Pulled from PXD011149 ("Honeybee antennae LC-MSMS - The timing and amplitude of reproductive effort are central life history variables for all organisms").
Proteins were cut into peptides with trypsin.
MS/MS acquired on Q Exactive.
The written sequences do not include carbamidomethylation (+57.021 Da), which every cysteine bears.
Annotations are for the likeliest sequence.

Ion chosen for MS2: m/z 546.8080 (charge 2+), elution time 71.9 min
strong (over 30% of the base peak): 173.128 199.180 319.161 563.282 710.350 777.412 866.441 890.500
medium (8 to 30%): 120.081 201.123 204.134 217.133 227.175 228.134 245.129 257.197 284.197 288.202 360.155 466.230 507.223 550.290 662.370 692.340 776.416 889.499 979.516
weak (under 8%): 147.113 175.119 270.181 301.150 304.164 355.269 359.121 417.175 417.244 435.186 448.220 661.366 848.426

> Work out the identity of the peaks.
120.081: imm(F) | 147.113: y1 | 199.180: a2 | 204.134: y2 | 217.133: int. FP-28 | 227.175: b2 | 245.129: int. FP | 270.181: int. LGV | 284.197: b3 | 301.150: y3-18 | 304.164: int. GVF | 319.161: y3 | 360.155: int. PFN[Deamidated] | 417.175: int. PFN[Deamidated]G | 448.220: y4-18 | 466.230: y4 | 507.223: int. FPFN[Deamidated] | 563.282: y5 | 710.350: y6 | 866.441: y8 | 979.516: y9

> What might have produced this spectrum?
ILGVFPFN[Deamidated]GK, secure

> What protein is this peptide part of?
UDP-glucuronosyltransferase 1-1 isoform X1 (LOC107965199, A0A7M7ITZ0), residues 21 to 30.